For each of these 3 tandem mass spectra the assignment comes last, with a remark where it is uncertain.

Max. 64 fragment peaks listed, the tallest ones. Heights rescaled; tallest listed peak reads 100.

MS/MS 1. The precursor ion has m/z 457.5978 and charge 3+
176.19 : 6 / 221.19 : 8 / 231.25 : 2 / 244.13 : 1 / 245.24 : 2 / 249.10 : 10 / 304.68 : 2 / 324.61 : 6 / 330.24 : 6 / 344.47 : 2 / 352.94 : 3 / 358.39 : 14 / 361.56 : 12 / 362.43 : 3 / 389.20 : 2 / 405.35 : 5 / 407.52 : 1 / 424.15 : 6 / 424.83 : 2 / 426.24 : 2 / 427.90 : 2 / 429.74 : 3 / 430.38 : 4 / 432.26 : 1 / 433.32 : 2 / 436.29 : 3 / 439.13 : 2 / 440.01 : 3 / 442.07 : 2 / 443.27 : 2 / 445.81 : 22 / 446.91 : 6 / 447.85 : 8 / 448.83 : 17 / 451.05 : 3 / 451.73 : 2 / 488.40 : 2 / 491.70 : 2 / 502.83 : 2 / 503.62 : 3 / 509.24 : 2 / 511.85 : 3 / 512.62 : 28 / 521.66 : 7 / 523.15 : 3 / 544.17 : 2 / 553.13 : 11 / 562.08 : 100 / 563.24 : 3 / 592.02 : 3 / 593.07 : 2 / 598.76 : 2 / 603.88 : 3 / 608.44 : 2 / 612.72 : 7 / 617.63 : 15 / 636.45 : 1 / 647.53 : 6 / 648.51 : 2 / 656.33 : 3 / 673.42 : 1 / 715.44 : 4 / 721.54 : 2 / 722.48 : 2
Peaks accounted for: 389.20 -> y3+, 361.56 -> y6++, 405.35 -> y7++, 512.62 -> y9++, 562.08 -> y10++, 249.10 -> b2+, 221.19 -> a2+, 553.13 -> y10-H2O++ or y10-NH3++
Candidate: FTVLTSPHVNKK (0.80)

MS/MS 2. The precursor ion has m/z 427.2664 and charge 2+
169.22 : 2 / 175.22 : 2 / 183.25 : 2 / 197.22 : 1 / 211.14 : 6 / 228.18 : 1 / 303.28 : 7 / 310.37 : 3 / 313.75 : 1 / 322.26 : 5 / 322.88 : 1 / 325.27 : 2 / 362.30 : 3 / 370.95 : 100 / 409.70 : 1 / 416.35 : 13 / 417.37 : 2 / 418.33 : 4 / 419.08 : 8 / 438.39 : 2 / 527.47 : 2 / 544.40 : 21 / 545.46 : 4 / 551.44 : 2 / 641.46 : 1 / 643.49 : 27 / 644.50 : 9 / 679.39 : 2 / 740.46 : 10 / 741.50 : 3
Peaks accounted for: 175.22 -> y1+, 303.28 -> y2+, 416.35 -> y3+, 544.40 -> y4+, 643.49 -> y5+, 322.26 -> y5++, 740.46 -> y6+, 370.95 -> y6++, 211.14 -> b2+, 310.37 -> b3+, 438.39 -> b4+, 551.44 -> b5+, 183.25 -> a2+, 418.33 -> parent-H2O++, 419.08 -> parent-NH3++, 417.37 -> y3+ isotope, 545.46 -> y4+ isotope, 644.50 -> y5+ isotope, 741.50 -> y6+ isotope
Candidate: LPVQLQR (0.45); else IPVQLQR (0.45)
The sequence fits with Ile and with Leu.

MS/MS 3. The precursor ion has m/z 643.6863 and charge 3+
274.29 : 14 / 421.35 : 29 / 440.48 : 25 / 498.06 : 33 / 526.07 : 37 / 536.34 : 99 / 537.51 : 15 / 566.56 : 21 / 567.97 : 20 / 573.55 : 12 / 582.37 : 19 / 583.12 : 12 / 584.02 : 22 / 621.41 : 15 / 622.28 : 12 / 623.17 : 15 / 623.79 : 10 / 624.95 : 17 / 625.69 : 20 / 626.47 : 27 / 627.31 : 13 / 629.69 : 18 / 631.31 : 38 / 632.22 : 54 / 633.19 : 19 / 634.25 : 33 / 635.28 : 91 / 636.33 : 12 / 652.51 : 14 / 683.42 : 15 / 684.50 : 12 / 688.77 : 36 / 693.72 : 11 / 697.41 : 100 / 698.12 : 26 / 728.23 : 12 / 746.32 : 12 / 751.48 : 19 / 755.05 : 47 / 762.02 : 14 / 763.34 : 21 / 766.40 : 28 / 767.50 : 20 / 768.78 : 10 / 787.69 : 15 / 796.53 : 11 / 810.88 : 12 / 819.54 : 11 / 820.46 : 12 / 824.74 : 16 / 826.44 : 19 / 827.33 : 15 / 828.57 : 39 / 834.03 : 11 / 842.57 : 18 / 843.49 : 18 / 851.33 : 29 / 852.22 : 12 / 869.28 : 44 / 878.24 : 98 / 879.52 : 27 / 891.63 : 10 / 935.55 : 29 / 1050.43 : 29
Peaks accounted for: 878.24 -> y7+, 1050.43 -> y9+, 582.37 -> y10++, 763.34 -> y13++, 766.40 -> b7+, 879.52 -> b8+, 440.48 -> b8++, 842.57 -> b15++, 526.07 -> y9++ or b10++
Candidate: GFQAQSFIATLKYLDVK (0.25)

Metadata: The proteins underwent trypsin digestion. Fragment masses are of low resolution, good to about 0.5 m/z.